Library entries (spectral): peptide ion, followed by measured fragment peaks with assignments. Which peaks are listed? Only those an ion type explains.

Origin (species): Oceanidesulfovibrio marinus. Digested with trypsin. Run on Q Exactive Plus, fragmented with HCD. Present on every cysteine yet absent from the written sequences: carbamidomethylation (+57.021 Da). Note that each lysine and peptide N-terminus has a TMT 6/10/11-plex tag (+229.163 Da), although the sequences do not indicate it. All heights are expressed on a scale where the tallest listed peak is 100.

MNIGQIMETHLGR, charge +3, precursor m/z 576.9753
[101.07, 21] Imm-Q
[102.06, 6] Imm-E
[104.05, 22] Imm-M
[110.07, 22] Imm-H
[175.12, 14] y1
[186.09, 22] int GQ
[217.14, 8] int IM-CO
[230.17, 11] intact tag
[232.14, 25] y2
[233.10, 5] int ME-CO
[239.11, 5] int TH
[241.64, 16] y4++
[245.13, 6] int IM
[261.09, 8] int ME
[292.17, 14] y5++
[345.22, 24] y3
[347.68, 7] y6-H2O++
[361.21, 8] b1
[422.21, 15] y7++
[475.25, 60] b2
[478.75, 6] y8++
[482.28, 28] y4
[533.78, 4] y9-H2O++
[560.34, 12] a3
[583.33, 48] y5
[588.34, 37] b3
[645.36, 45] b4
[712.37, 56] y6
[745.42, 13] a5
[773.42, 100] b5
[825.40, 6] y7-H2O
[843.41, 70] y7
[886.50, 22] b6
[956.50, 23] y8
Match confidence: high, 99%

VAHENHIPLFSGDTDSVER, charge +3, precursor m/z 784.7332
[110.07, 22] Imm-H
[120.08, 3] Imm-F
[175.12, 11] y1
[183.15, 12] int IP-CO
[211.14, 9] int IP
[224.11, 4] int NH-CO
[230.17, 10] intact tag
[252.11, 2] int NH
[301.24, 2] a1
[329.24, 3] b1
[358.21, 2] int PLF
[365.19, 2] int NHI
[381.15, 2] int HEN
[390.71, 10] b5++
[400.27, 2] b2
[445.24, 79] int PLFS
[450.24, 2] b6-H2O++
[450.73, 5] b6-NH3++
[459.24, 100] b6++
[490.26, 12] y4
[506.78, 2] b7-H2O++
[507.27, 3] b7-NH3++
[515.78, 22] b7++
[537.33, 4] b3
[661.81, 8] y12++
[666.38, 7] b4
[706.34, 8] y6
[752.42, 3] a5
[780.42, 16] b5
[878.38, 4] y8
[889.48, 3] a6
[917.48, 13] b6
[965.42, 9] y9
[1002.56, 2] a7
[1030.56, 6] b7
[1112.48, 8] y10
[1225.57, 3] y11
[1304.61, 2] y12-H2O
[1322.62, 59] y12
Match confidence: high, 99%